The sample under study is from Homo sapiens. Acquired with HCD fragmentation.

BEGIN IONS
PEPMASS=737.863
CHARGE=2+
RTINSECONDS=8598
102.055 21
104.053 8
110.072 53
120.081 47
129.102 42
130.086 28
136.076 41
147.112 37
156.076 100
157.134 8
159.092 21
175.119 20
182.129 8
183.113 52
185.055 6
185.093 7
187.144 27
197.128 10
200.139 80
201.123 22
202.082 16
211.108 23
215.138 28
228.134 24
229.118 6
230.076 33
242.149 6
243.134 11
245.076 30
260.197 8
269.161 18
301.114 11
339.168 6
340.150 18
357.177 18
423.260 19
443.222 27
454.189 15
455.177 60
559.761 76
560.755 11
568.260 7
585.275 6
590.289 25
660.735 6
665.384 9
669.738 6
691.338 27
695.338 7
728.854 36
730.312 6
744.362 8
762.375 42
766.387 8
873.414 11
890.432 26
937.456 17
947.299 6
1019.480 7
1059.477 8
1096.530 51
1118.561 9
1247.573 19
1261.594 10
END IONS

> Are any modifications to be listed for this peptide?
No modification to report.

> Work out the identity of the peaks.
102.055 (imm(E)); 110.072 (imm(H)); 120.081 (imm(F)); 156.076 (y1); 183.113 (internal SI-18); 200.139 (a2); 201.123 (internal SI); 211.108 (b2-17); 228.134 (b2); 229.118 (internal VE); 242.149 (internal LQ); 245.076 (internal ED); 269.161 (y2); 339.168 (b3-18); 340.150 (b3-17); 357.177 (b3); 443.222 (y4); 454.189 (b4-18); 455.177 (b4-17); 568.260 (b5-17); 590.289 (y5); 691.338 (y6); 695.338 (b6-18); 728.854 (prec-18^2); 744.362 (y7-18); 762.375 (y7); 873.414 (y8-17); 890.432 (y8); 1118.561 (y10); 1247.573 (y11)

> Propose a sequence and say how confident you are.
QVEDLQATFSSIH
Posterior probability: 0.99

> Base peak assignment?
Peak at m/z 156.076, assigned y1: the last residue (H), charge 1+.

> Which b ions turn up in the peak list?
b2 and b3.

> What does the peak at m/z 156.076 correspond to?
Ion: y1. m/z: 156.076. Corresponds to the last residue (H), charge 1+.

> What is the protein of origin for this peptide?
Perilipin-3 (PLIN3, O60664), residues 365 to 377.